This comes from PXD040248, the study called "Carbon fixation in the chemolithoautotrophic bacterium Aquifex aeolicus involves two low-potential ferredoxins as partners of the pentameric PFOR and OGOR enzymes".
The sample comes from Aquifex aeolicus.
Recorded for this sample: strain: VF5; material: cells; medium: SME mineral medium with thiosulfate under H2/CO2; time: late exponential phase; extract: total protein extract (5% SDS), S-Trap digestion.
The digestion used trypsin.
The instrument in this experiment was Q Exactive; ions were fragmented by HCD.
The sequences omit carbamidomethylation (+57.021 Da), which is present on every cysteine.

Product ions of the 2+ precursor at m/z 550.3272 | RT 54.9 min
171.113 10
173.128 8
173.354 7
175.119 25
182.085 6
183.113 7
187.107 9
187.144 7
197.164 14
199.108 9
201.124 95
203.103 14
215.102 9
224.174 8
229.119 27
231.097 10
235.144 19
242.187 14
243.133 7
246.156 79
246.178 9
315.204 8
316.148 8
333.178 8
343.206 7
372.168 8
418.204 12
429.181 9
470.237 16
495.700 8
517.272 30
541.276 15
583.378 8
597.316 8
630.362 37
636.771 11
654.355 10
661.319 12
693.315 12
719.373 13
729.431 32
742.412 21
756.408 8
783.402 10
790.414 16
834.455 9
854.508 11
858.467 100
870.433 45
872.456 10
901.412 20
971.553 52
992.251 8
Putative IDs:
#1 KIEVIVGDAR: very high
Modifications: none
Chemical formula: C48H86N14O15
Calculated monoisotopic mass: 1098.6397 Da
Explained intensity: 42%
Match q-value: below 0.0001
Taxon: Aquifex aeolicus
Order not shown by the fragments: G7-D8
Fragment annotation: 175.119 -> y1, 246.156 -> y2, 418.204 -> y4, 517.272 -> y5, 630.362 -> y6, 729.431 -> y7, 858.467 -> y8, 971.553 -> y9, 242.187 -> b2, 583.378 -> b5, 224.174 -> b2-H2O, 243.133 -> IE internal
Another precursor seems to contribute: DLSELAHGEK/2 at m/z 549.78, with 229.119 -> b2, 316.148 -> b3, 333.178 -> y3, 470.237 -> y4, 541.276 -> y5, 654.355 -> y6, 783.402 -> y7, 870.433 -> y8